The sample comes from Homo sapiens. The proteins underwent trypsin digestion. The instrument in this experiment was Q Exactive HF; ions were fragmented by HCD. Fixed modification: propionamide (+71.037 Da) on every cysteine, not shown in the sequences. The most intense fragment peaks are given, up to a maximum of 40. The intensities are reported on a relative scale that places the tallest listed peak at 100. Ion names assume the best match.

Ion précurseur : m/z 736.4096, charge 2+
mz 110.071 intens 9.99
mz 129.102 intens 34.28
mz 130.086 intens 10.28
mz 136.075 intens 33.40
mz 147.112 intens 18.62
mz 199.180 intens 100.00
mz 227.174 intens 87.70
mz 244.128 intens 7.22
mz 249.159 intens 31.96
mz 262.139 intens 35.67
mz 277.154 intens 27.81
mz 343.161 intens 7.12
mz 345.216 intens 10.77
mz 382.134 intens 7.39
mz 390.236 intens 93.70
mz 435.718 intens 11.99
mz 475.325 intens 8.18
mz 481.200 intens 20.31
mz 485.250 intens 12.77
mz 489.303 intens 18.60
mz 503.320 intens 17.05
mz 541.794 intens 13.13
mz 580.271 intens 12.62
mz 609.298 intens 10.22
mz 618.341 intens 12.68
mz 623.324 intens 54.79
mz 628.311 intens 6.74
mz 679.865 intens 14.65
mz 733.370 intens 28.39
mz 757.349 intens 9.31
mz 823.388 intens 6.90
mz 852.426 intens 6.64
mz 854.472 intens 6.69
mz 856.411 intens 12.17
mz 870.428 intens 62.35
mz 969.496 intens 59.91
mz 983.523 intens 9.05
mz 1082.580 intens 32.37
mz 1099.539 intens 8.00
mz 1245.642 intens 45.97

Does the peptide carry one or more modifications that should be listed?
Nope.

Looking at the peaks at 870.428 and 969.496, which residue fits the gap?
The observed gap, 99.068, agrees with the residue mass of valine (V), 99.068.

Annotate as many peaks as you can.
y(1) at 147.112 | y(2) at 262.139 | y(4) at 489.303 | y(5) at 618.341 | y(6) at 733.370 | y(7) at 870.428 | y(7)++ at 435.718 | y(8) at 969.496 | y(8)++ at 485.250 | y(10) at 1245.642 | y(10)++ at 623.324 | y(11)++ at 679.865 | b(2) at 227.174 | b(3) at 390.236 | b(4) at 503.320 | b(7) at 854.472 | b(8) at 983.523 | b(9) at 1082.580 | b(9)++ at 541.794 | y(1)-H2O at 129.102 | y(1)-NH3 at 130.086 | y(2)-H2O at 244.128 | y(7)-H2O at 852.426 | a(2) at 199.180 | a(4) at 475.325 | IY-CO internal at 249.159 | IY internal at 277.154 | HDE internal at 382.134 | VHDE internal at 481.200 | imm H at 110.071 | imm Y at 136.075

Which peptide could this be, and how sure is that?
IIYIVHDEVKDK
Estimated confidence: near certain, 99%

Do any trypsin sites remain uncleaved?
Yes, 1: after K10.

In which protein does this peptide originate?
Proteasome subunit alpha type-3 (PSMA3, P25788), residues 197 to 208.